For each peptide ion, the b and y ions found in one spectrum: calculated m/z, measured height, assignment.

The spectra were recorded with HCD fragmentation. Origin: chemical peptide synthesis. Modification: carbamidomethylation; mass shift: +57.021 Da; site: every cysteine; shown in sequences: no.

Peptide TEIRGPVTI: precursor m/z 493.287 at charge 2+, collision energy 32
132.102	45	y1
231.098	25	b2
233.150	70	y2
279.156	2	b5++
327.682	8	b6++
344.182	1	b3
377.216	4	b7++
427.740	4	b8++
500.283	14	b4
557.304	14	b5
642.393	13	y6
654.357	4	b6
753.425	100	b7
755.477	42	y7
854.473	42	b8
884.520	5	y8

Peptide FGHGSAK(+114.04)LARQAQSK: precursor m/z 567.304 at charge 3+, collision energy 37
147.113	32	y1
205.097	4	b2
234.145	48	y2
342.156	31	b3
362.203	5	y3
399.178	7	b4
433.241	6	y4
486.210	4	b5
557.247	7	b6
561.299	14	y5
570.307	6	b10++
572.333	11	y9++
607.852	11	y10++
634.336	9	b11++
651.368	28	y11++
669.855	13	b12++
679.879	100	y12++
717.400	10	y6
733.884	6	b13++
748.408	10	y13++
776.919	7	y14++
777.400	10	b14++
788.437	20	y7
799.385	4	b7
901.521	19	y8
1143.659	5	y9
1358.750	4	y12

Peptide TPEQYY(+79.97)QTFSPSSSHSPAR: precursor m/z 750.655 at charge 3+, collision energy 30
175.119	7	y1
199.108	14	b2
284.154	7	y5++
327.670	4	y6++
328.150	8	b3
343.209	16	y3
371.186	7	y7++
414.702	7	y8++
430.241	24	y4
456.209	11	b4
463.228	80	y9++
506.744	42	y10++
567.300	16	y5
580.278	8	y11++
619.272	12	b5
630.802	7	y12++
654.332	13	y6
694.831	3	y13++
741.364	21	y7
816.346	8	y14++
828.396	24	y8
862.302	15	b6
897.878	10	y15++
925.449	100	y9
954.378	2	b16++
961.907	1	y16++
990.360	17	b7
1012.481	50	y10
1026.428	4	y17++
1074.955	1	y18++
1091.408	12	b8
1159.549	13	y11
1238.477	3	b9
1260.597	7	y12
1325.509	2	b10
1388.655	1	y13

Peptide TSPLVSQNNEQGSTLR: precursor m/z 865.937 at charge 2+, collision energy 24
175.119	3	y1
189.087	1	b2
286.140	1	b3
288.203	1	y2
389.251	2	y3
399.224	12	b4
476.283	1	y4
498.292	12	b5
533.304	5	y5
585.324	2	b6
661.363	4	y6
666.829	2	y12++
713.383	1	b7
771.897	100	y14++
790.405	3	y7
815.413	2	y15++
904.448	4	y8
1018.491	8	y9
1146.550	6	y10
1198.570	1	b11
1233.582	37	y11
1332.650	8	y12
1445.734	1	y13
1542.787	1	y14

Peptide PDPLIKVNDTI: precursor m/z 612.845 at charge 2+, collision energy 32
132.102	21	y1
213.087	100	b2
233.150	17	y2
310.140	13	b3
348.177	2	y3
423.224	24	b4
439.261	9	b8++
462.219	3	y4
496.774	2	b9++
506.806	42	y9++
536.308	13	b5
547.298	2	b10++
561.288	3	y5
689.383	43	y6
802.467	48	y7
877.514	2	b8
915.551	18	y8
992.541	4	b9
1012.604	60	y9
1093.589	2	b10
1127.631	9	y10

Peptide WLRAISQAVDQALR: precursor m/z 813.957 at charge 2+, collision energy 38
175.119	55	y1
288.203	5	y2
300.171	11	b2
359.240	5	y3
456.272	16	b3
463.764	8	b8++
487.299	100	y4
527.309	5	b4
570.812	3	b10++
602.326	8	y5
640.393	8	b5
664.376	8	y12++
670.359	3	b12++
701.394	5	y6
720.918	5	y13++
727.425	5	b6
772.431	13	y7
855.484	8	b7
900.490	11	y8
926.521	21	b8
987.522	37	y9
1025.589	11	b9
1100.606	16	y10
1140.616	68	b10
1171.643	32	y11
1268.675	5	b11
1339.712	5	b12
1452.796	5	b13

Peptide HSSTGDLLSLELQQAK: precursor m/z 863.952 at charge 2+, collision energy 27
147.113	12	y1
218.150	17	y2
225.098	100	b2
312.130	12	b3
346.208	19	y3
413.178	9	b4
470.199	5	b5
474.267	16	y4
570.780	10	b11++
585.226	33	b6
587.351	26	y5
627.322	5	b12++
691.352	3	b13++
698.310	22	b7
716.394	21	y6
755.381	7	b14++
790.899	10	b15++
795.423	9	y15++
811.394	40	b8
829.478	14	y7
898.427	12	b9
916.510	52	y8
1011.511	12	b10
1029.594	28	y9
1140.553	24	b11
1142.678	26	y10
1253.637	16	b12
1257.705	9	y11
1314.726	16	y12
1381.696	16	b13
1415.774	14	y13
1502.806	50	y14
1509.754	9	b14
1580.792	7	b15
1589.838	26	y15

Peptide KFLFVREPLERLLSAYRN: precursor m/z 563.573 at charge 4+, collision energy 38
133.061	5	y1
452.225	1	y3
496.785	6	y8++
523.262	3	y4
561.307	2	y9++
572.657	3	y14+++
610.294	8	y5
621.679	16	y15+++
659.374	63	y16+++
666.375	19	y11++
708.397	100	y17+++
723.378	6	y6
730.896	5	y12++
836.462	7	y7
858.481	1	y14++

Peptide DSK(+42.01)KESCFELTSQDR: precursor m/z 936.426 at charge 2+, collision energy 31
175.119	22	y1
373.172	36	b3
505.237	21	y4
606.284	35	y5
630.309	35	b5
717.341	6	b6
719.368	31	y6
750.343	46	y12++
835.396	20	y13++
848.411	27	y7
878.912	29	y14++
995.479	26	y8
1155.510	29	y9
1242.542	93	y10
1371.584	100	y11
1499.679	26	y12

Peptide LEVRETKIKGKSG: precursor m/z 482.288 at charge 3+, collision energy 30
163.071	27	y2
238.645	4	y5++
243.134	15	b2
291.166	5	y3
295.187	23	y6++
348.188	24	y4
409.758	34	y8++
428.748	9	b7++
476.283	100	y5
485.290	17	b8++
549.338	7	b9++
552.330	4	y10++
589.367	24	y6
601.864	55	y11++
627.346	23	b5
641.896	29	b11++
666.386	44	y12++
728.394	7	b6
856.489	29	b7
969.573	6	b8

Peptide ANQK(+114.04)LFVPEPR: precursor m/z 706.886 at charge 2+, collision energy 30
175.119	3	y1
186.087	5	b2
272.172	48	y2
314.146	8	b3
401.214	3	y3
498.267	100	y4
550.317	3	y8++
556.284	10	b4
597.336	37	y5
614.346	8	y9++
669.368	9	b5
671.367	2	y10++
744.404	58	y6
816.436	6	b6
857.488	55	y7
915.505	12	b7
1099.626	18	y8
1141.600	1	b9
1227.684	3	y9

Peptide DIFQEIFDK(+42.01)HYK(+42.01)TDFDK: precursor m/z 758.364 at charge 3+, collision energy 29
147.113	28	y1
229.118	100	b2
262.140	34	y2
376.187	19	b3
409.208	46	y3
504.245	8	b4
524.235	8	y4
625.283	30	y5
633.312	56	y9++
690.825	23	y10++
764.359	68	y11++
795.388	34	y6
820.901	52	y12++
885.423	62	y13++
949.452	19	y14++
958.452	43	y7
1006.475	8	b15++
1022.986	25	y15++
1095.510	27	y8
1380.643	7	y10

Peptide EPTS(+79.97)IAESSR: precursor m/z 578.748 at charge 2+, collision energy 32
175.119	4	y1
227.103	1	b2
262.151	5	y2
349.183	22	y3
478.226	35	y4
514.226	8	y9++
549.263	100	y5
662.347	8	y6
829.345	3	y7
930.393	2	y8